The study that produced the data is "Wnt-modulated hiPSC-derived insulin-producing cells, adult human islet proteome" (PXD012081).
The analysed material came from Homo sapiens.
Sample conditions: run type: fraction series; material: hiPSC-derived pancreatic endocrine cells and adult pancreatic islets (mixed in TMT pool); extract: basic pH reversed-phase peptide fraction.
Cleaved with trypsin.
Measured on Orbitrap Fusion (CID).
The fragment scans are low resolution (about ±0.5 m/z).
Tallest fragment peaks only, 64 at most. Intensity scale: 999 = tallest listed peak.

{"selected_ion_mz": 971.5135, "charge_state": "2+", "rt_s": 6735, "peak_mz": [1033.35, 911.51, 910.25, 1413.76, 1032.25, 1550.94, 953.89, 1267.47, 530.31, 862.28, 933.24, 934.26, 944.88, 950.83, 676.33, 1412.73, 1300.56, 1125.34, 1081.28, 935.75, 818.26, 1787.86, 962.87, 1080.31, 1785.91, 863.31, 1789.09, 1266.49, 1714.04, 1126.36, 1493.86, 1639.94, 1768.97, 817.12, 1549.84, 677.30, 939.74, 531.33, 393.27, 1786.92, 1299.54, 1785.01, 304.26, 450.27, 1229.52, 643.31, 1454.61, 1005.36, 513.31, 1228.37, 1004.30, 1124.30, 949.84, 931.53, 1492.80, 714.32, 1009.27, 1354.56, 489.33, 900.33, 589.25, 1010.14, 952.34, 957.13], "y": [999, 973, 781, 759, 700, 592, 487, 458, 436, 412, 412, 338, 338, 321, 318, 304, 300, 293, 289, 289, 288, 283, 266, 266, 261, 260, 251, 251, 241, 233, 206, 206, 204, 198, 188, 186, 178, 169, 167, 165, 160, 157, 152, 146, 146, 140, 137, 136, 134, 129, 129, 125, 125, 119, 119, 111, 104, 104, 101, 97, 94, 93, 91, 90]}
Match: [TMT6plex]-YGPEGEAVPVAIPEER
Confidence in the match: firm
Also possible: -
Calculated mass: 1941.0046 Da
Bond coverage: 9 of 15
Order not shown by the fragments: P3-E4, G5-E6, P9-V10, P13-R16
Peaks accounted for:
530.31 → y4
643.31 → y5
714.32 → y6
910.25 → y8
1009.27 → y9
1080.31 → y10
1266.49 → y12
1492.80 → y14
1549.84 → y15
393.27 → b1
450.27 → b2
676.33 → b4
862.28 → b6
933.24 → b7
1032.25 → b8
1228.37 → b10
1299.54 → b11
1412.73 → b12
531.33 → y4 iso1
863.31 → b6 iso1